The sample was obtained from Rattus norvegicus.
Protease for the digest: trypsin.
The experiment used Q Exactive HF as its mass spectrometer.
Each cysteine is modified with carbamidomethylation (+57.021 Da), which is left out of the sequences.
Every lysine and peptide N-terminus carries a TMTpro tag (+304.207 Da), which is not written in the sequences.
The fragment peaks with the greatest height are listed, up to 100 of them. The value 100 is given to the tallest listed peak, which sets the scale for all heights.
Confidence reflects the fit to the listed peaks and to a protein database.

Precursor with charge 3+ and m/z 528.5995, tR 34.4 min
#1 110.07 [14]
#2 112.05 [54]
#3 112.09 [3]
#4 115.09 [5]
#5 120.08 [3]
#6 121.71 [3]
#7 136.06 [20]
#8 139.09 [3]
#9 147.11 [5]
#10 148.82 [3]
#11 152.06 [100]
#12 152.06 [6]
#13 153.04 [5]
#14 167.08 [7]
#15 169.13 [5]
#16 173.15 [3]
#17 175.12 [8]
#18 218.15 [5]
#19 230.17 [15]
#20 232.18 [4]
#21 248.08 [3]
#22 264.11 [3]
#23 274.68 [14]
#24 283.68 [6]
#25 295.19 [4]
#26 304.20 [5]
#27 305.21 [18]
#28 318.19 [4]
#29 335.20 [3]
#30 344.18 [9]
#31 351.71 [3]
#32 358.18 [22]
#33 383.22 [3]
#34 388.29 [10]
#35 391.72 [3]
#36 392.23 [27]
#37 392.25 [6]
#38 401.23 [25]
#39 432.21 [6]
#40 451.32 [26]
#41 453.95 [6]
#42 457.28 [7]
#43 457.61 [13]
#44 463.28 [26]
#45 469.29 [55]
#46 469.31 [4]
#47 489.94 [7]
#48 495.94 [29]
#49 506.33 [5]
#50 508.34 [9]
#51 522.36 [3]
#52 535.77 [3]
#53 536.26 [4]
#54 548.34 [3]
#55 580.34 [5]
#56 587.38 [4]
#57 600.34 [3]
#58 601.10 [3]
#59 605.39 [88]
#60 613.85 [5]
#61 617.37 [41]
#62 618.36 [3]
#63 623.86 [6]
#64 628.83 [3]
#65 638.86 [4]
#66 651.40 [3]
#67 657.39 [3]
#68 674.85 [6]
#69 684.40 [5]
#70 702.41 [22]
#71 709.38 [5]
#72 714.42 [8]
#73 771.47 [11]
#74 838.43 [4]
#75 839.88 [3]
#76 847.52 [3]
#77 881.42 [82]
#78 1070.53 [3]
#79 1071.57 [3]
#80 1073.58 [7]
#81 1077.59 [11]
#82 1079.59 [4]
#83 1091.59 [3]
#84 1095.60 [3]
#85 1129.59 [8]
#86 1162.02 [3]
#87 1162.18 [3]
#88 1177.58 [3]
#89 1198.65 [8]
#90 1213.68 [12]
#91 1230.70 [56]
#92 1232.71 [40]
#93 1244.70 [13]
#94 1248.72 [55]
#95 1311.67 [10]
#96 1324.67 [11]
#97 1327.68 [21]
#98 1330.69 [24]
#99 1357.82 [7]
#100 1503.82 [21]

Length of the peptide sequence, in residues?
8 residues.

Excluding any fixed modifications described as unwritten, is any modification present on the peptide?
Yes, it has phosphorylation on S3 and phosphorylation on S5.

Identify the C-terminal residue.
Lysine, K.

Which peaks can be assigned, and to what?
  451.32 y1
  508.34 y2
  605.39 y3
  392.25 b1
  274.68 b2(2+)
  358.18 b3(2+)
  587.38 y3-H2O
  771.47 y5-H3PO4
  617.37 b3-H3PO4
  714.42 b4-H3PO4
  881.42 b5-H3PO4
  495.94 precursor-H3PO4(3+)
  112.09 imm. R-NH3
  305.21 tag ion

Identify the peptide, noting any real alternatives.
SRS[Phospho]PS[Phospho]PGK
Conf.: confident, 99%